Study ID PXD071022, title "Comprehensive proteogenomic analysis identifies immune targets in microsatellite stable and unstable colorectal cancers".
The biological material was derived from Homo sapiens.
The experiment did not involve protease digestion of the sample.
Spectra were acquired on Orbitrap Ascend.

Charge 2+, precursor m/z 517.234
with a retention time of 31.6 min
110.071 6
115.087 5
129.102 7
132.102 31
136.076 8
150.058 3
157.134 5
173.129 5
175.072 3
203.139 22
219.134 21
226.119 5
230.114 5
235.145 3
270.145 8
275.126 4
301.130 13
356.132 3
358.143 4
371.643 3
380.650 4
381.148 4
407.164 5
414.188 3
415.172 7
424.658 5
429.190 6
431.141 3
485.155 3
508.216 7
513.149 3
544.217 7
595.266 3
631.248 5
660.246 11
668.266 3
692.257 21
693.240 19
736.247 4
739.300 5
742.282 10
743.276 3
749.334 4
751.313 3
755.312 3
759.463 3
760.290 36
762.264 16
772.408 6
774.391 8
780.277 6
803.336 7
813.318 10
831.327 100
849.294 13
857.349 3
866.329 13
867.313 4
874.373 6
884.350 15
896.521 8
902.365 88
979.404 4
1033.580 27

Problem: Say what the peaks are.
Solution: y1 (132.102), y2 (203.139), b2 (301.130), b3 (429.190), b4 (544.217), b5 (631.248), b6 (760.290), b6++ (380.650), b7 (831.327), b8 (902.365), b6-H2O (742.282), b6-H2O++ (371.643), b7-H2O (813.318), b7-H2O++ (407.164), b8-H2O (884.350), a7 (803.336), a8 (874.373), immonium H (110.071), immonium Y (136.076)

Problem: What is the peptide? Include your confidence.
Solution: YHQDSEAAI
Confidence: very strong, 99%
Also possible: none found

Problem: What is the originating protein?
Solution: Ferritin heavy chain (FTH1, P02794), residues 13 to 21.

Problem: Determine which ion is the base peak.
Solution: The peak at m/z 831.327 comes from b7, that is, the first 7 residues (YHQDSEA), charge 1+.

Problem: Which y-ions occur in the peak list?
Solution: y1 and y2.

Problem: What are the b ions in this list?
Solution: b2, b3, b4, b5, b6, b7 and b8.